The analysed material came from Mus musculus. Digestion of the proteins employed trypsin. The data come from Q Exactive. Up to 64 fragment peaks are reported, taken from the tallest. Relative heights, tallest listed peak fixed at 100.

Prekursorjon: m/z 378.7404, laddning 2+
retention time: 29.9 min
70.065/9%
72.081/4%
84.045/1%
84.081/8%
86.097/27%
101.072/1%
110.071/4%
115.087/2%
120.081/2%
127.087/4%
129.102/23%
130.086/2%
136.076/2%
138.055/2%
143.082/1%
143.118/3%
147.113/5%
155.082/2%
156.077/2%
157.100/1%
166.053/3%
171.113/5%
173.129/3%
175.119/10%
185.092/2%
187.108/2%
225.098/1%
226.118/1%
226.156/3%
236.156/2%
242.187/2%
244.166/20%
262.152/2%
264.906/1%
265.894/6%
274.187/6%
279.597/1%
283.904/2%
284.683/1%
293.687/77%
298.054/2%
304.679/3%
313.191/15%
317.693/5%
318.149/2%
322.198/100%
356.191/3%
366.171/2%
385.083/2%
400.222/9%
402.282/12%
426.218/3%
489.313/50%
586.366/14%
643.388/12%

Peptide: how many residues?
Number of residues: 7.

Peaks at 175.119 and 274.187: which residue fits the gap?
Gap of 99.068 observed, consistent with residue mass 99.068 for valine (V).

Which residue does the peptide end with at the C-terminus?
Arginine, written R.

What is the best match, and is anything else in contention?
IGPSKVR (confidence 99%)

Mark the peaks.
* 175.119 = y1+
* 274.187 = y2+
* 402.282 = y3+
* 489.313 = y4+
* 586.366 = y5+
* 293.687 = y5++
* 643.388 = y6+
* 322.198 = y6++
* 171.113 = b2+
* 236.156 = y4-H2O++
* 284.683 = y5-H2O++
* 313.191 = y6-H2O++
* 143.118 = a2+
* 127.087 = GP-CO internal
* 155.082 = GP internal
* 185.092 = PS internal
* 70.065 = Imm-P
* 72.081 = Imm-V
* 84.081 = Imm-K-NH3
* 86.097 = Imm-L/I